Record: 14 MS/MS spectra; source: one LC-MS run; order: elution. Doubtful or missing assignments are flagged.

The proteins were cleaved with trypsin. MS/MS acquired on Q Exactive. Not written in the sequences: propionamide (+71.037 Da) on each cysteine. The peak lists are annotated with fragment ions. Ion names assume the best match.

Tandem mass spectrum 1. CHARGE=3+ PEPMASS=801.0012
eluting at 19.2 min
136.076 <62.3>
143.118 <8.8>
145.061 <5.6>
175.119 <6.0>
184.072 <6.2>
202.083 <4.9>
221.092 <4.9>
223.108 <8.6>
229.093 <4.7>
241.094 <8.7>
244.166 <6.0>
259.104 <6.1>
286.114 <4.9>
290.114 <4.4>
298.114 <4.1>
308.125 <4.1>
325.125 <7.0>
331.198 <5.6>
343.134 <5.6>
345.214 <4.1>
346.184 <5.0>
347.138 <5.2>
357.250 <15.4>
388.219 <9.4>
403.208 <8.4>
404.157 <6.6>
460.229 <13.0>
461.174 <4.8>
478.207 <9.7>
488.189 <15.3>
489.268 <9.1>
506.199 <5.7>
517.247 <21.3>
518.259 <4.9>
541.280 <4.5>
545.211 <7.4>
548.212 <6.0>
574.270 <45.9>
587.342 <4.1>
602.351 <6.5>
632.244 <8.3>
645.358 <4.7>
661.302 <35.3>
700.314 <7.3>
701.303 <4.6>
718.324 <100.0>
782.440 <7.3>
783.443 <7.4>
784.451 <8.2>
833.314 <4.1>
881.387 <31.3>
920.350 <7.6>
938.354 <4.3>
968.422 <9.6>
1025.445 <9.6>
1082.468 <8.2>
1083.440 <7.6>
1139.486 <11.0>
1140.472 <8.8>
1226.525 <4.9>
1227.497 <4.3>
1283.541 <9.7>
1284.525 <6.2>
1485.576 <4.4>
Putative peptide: unassigned

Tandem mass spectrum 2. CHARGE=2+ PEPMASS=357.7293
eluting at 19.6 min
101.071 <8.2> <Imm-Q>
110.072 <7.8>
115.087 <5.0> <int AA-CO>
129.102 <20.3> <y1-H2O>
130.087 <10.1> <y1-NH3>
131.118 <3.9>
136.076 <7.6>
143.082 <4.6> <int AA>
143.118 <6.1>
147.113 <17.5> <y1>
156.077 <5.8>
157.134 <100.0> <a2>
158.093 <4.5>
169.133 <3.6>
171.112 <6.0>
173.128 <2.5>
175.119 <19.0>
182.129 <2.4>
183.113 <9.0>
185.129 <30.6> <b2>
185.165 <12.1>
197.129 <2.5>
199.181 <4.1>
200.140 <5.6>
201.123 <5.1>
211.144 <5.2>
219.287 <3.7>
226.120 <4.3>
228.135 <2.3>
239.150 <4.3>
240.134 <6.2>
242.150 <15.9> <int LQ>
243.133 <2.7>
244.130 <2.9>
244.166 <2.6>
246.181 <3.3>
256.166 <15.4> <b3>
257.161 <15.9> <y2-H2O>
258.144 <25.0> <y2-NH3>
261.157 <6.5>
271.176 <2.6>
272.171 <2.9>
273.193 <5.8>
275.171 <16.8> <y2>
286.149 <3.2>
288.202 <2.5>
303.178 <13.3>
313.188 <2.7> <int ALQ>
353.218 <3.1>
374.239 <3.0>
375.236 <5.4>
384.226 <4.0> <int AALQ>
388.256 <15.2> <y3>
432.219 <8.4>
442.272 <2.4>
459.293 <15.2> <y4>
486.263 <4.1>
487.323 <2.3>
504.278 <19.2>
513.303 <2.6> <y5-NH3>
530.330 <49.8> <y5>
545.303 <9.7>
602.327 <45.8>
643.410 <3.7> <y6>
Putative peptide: ALAALQK 0.98

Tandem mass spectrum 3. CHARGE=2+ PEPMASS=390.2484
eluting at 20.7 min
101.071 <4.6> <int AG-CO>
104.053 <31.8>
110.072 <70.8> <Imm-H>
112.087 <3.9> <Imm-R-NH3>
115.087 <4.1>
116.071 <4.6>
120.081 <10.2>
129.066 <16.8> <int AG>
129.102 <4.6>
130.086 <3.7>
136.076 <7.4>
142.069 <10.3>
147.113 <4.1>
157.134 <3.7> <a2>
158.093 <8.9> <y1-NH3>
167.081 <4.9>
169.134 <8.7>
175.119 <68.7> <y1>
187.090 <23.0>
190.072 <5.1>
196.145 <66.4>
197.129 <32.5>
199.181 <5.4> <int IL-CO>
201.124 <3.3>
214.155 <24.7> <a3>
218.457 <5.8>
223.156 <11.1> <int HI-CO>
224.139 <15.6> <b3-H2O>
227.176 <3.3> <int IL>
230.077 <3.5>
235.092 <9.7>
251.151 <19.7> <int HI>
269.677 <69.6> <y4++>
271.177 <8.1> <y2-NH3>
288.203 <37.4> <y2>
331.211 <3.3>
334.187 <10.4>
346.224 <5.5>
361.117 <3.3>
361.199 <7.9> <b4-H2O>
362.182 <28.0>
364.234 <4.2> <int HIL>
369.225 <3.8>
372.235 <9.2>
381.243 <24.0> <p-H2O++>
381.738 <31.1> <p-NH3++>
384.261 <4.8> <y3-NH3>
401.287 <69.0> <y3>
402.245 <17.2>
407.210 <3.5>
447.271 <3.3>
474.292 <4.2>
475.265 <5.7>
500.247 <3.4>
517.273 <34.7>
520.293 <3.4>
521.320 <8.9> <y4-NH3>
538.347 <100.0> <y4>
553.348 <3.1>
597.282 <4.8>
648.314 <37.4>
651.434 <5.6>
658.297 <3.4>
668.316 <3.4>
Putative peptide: LAGHILR 0.55

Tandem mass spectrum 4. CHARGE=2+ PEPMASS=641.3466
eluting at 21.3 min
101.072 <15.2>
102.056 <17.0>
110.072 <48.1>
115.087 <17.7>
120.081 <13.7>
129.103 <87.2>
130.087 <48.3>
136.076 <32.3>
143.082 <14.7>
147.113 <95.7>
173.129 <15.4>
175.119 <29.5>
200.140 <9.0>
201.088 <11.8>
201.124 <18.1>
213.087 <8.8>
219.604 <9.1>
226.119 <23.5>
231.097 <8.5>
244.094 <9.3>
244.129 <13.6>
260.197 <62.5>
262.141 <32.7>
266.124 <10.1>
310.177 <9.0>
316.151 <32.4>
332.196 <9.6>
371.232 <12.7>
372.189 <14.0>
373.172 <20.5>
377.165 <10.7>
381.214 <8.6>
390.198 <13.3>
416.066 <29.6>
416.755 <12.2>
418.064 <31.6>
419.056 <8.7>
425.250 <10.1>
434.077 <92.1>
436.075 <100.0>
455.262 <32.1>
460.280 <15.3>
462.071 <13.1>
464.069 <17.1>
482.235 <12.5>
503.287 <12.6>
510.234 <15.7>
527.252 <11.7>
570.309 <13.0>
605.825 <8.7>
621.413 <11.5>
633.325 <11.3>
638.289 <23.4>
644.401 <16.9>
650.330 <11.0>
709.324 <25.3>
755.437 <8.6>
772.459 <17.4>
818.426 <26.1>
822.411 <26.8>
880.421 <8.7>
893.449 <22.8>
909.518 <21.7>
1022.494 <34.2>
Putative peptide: none found

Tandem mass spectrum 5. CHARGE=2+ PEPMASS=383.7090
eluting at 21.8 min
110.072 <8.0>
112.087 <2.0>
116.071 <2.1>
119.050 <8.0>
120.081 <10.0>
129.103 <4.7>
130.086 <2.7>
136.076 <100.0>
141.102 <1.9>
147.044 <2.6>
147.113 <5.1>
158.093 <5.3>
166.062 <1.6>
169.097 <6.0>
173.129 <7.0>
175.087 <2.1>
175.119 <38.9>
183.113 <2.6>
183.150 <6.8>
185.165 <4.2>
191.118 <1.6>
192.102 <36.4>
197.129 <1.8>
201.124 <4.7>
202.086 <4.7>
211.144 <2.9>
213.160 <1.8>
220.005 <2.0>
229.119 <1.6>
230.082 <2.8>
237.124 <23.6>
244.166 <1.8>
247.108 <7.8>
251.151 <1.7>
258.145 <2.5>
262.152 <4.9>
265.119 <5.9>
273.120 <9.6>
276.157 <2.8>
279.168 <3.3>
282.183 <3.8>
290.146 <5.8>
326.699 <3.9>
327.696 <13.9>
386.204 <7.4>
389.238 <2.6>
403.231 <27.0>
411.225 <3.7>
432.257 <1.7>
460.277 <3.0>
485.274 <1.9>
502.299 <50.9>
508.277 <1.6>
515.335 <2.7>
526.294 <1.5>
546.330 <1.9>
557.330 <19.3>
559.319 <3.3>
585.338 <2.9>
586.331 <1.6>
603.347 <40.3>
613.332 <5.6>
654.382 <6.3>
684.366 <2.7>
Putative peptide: unidentified

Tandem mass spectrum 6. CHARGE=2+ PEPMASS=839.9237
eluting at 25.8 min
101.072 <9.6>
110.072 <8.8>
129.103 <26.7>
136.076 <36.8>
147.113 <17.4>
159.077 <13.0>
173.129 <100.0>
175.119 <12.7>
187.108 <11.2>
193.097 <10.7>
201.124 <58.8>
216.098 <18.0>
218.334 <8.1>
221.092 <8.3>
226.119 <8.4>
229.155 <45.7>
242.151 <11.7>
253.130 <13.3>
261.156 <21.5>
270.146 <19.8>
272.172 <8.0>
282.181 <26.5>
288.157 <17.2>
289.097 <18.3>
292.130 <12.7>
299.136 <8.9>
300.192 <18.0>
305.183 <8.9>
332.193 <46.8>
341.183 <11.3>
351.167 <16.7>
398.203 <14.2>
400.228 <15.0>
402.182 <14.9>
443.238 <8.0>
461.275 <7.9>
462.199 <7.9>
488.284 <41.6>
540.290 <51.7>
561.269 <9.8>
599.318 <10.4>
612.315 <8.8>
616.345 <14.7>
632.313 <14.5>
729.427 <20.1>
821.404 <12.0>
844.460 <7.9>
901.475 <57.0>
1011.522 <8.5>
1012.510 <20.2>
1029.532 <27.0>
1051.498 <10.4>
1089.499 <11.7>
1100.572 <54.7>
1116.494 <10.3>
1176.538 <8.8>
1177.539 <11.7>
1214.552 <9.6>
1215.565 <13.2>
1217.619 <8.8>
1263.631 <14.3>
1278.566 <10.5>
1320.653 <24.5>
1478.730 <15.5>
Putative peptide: none found

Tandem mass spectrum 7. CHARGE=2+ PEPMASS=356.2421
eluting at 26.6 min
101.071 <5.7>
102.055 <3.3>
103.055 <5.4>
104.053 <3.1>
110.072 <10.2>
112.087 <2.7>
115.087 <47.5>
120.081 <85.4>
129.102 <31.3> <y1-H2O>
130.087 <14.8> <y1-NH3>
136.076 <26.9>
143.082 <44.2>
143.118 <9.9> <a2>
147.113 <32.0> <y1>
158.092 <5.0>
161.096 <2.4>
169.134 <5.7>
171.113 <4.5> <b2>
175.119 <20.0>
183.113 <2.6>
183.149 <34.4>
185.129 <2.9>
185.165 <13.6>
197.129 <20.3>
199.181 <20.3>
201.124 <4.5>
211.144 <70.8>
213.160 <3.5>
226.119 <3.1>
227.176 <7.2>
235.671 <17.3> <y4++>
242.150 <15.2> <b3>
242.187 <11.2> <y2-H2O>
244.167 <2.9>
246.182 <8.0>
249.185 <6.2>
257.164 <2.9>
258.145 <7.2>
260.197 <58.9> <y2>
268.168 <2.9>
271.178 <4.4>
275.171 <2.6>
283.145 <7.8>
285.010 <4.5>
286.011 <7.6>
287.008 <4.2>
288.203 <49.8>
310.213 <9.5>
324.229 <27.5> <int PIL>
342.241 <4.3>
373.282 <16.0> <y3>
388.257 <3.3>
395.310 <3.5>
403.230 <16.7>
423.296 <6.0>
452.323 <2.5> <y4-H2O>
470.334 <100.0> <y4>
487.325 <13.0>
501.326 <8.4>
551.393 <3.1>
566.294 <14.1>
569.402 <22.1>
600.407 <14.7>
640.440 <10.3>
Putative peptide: GLAPILK 0.40; else GIAPLIK 0.40
I/L variants: identical fragment masses.

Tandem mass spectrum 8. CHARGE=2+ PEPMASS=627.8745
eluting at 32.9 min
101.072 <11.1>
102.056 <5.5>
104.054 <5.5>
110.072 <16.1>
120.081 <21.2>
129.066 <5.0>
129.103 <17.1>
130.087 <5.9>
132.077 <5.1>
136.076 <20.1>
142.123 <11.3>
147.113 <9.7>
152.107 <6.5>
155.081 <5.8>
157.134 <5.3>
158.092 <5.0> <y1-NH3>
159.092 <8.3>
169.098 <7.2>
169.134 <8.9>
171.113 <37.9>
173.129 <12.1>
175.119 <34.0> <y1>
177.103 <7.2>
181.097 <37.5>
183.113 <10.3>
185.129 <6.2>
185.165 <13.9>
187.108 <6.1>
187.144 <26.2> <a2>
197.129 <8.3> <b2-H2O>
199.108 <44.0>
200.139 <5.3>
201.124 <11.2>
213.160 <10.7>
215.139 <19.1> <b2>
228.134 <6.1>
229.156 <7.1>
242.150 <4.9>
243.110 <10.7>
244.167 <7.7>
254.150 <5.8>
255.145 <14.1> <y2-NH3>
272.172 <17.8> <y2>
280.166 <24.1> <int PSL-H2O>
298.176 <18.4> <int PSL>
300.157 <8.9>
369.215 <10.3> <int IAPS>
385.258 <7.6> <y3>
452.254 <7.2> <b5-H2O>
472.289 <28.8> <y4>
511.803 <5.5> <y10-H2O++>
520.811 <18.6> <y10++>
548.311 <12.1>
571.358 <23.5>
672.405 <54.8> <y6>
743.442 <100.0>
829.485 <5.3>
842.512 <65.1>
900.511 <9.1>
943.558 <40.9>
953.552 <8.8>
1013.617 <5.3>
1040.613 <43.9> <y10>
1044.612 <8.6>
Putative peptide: TIAPSLSLSLPR 0.80; else TIPASLSLSLPR 0.10
The order of two neighbouring residues is in doubt.

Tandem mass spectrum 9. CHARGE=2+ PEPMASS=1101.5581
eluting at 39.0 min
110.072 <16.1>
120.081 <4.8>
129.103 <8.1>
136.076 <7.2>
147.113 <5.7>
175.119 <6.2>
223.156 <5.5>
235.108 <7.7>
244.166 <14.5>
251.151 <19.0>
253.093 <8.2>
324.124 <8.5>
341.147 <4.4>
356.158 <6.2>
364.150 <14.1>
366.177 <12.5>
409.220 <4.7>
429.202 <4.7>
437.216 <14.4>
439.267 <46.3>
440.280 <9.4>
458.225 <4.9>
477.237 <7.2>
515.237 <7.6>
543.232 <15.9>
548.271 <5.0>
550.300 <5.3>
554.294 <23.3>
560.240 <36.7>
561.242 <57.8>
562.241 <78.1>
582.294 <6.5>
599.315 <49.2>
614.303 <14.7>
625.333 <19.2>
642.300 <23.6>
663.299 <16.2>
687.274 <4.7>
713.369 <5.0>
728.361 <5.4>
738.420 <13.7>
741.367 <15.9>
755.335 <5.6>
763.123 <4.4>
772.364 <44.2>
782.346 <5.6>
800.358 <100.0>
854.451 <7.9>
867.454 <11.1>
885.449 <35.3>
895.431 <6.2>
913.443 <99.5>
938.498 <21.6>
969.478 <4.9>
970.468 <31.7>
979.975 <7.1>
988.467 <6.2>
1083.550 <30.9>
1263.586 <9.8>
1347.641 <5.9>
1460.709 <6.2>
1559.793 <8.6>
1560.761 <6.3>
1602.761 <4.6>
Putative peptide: no confident match
A peptide near this m/z would explain some peaks: GQYGHVVIDMYPLEPGSNPK (2+, m/z 1101.04): y1 147.113, y2 244.166, b5 543.232, y6 599.315, b6 642.300, y7 728.361, b7 741.367, b8 854.451, y9 938.498, b9 969.478, b11 1263.586, y13 1460.709, b14 1602.761

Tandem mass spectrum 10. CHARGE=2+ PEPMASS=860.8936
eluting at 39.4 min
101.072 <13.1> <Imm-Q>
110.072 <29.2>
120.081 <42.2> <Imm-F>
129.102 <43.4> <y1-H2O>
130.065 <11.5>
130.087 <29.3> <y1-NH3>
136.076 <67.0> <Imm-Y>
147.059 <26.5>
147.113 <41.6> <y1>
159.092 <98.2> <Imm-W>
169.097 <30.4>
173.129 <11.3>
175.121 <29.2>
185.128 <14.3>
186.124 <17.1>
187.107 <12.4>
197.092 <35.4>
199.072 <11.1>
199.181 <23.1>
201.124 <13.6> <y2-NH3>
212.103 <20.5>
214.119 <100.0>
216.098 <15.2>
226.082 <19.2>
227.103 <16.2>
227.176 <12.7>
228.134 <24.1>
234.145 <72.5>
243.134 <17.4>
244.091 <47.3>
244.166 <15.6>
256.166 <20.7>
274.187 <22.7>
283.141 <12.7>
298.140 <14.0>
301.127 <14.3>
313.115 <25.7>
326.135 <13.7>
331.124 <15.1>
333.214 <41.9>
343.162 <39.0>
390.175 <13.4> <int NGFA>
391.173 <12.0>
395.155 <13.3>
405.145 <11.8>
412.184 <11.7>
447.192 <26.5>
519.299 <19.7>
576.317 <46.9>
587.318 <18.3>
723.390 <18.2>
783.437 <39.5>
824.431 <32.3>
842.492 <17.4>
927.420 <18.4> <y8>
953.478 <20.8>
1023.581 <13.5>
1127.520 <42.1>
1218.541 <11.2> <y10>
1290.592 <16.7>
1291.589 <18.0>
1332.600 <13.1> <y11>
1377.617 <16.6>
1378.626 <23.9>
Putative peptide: TTWNYQFDENGFAK 0.50

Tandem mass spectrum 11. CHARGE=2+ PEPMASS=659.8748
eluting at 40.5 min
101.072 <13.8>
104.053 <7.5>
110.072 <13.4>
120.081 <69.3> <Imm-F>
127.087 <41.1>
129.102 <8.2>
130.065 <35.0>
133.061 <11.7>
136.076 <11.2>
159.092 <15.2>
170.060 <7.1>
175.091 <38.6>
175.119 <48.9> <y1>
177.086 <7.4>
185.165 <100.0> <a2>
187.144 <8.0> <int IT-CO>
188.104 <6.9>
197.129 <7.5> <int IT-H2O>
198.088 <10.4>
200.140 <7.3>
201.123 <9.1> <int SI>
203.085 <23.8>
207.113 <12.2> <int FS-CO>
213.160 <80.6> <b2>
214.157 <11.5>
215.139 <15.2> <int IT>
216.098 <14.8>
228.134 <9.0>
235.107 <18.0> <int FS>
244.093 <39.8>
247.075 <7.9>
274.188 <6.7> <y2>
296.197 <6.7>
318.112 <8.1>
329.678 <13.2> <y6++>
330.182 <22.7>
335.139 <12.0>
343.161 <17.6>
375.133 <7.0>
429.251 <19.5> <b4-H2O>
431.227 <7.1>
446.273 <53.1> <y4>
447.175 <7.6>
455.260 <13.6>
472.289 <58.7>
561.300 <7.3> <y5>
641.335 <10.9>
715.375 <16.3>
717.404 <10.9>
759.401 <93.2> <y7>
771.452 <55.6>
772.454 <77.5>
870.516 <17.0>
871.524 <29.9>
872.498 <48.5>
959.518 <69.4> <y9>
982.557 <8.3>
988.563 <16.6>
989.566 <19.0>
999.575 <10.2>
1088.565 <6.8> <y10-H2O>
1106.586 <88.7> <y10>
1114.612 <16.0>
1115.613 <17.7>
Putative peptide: LVFSITPDATVR 0.99
Looks chimeric with: AMDQVIWPTVR (2+, m/z 658.35): b2 203.085, b3 318.112, y4 472.289, y6 771.452, y7 870.516

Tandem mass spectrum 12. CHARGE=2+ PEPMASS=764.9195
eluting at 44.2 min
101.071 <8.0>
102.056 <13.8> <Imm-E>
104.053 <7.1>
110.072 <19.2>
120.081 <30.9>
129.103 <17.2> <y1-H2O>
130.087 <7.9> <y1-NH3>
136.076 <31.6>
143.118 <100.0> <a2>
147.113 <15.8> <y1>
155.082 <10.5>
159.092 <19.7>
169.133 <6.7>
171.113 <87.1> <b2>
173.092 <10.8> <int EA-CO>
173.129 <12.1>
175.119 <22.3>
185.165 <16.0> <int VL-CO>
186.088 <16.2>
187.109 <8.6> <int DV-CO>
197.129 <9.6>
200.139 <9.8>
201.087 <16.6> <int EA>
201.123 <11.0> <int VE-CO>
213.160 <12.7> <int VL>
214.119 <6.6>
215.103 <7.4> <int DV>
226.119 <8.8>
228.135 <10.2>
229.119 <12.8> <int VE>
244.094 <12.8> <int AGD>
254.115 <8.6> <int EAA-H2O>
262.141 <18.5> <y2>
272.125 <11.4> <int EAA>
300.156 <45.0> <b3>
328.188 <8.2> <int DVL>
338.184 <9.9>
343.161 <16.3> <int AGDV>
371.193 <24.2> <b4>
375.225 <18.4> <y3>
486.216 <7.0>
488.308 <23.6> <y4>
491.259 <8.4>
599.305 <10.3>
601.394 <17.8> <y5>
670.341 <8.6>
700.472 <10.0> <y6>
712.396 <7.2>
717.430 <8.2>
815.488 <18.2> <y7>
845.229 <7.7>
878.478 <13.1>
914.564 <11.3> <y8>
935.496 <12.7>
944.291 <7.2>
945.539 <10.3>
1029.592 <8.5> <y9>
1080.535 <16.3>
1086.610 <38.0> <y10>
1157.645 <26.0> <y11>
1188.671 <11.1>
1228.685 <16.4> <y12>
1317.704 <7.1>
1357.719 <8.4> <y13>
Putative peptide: AVEAAGDVDVLLLDK as its M+1 isotope 0.90

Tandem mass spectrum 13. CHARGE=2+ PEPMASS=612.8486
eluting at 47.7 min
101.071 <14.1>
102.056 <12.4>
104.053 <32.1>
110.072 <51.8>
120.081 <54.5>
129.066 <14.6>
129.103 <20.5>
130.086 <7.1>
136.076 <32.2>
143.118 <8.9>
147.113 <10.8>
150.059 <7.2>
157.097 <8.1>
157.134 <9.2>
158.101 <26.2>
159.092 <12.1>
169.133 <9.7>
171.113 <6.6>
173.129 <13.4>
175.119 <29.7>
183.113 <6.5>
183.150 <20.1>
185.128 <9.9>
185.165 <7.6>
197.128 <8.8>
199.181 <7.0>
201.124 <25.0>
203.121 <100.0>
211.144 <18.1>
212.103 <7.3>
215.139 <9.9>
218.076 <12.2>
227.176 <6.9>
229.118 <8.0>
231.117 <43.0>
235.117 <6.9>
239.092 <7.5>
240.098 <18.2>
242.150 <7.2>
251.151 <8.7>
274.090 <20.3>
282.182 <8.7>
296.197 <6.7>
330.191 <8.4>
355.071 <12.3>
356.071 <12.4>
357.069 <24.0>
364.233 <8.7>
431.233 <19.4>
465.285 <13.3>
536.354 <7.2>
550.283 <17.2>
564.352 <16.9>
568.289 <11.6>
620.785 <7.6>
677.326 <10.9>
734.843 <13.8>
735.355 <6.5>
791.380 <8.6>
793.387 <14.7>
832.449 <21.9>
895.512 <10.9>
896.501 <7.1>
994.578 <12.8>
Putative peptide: unidentified

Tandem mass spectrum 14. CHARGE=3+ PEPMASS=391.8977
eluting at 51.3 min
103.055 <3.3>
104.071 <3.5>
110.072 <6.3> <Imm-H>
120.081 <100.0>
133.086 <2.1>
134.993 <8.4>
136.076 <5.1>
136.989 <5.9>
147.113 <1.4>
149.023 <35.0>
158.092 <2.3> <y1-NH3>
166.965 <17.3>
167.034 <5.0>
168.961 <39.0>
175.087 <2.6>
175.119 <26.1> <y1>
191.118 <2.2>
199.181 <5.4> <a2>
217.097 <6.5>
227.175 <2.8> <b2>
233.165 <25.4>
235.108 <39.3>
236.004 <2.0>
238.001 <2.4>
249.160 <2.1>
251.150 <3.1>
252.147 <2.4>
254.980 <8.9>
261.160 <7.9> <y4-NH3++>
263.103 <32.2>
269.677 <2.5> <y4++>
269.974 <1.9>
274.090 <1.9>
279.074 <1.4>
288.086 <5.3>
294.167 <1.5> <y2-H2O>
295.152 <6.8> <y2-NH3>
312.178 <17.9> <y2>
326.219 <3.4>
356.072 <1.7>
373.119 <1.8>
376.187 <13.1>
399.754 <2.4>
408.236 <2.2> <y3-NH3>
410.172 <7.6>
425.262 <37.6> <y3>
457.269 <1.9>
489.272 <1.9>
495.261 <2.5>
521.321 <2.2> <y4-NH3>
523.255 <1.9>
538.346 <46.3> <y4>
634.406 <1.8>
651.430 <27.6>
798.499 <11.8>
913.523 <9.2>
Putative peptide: ILQSHGIIHR 0.50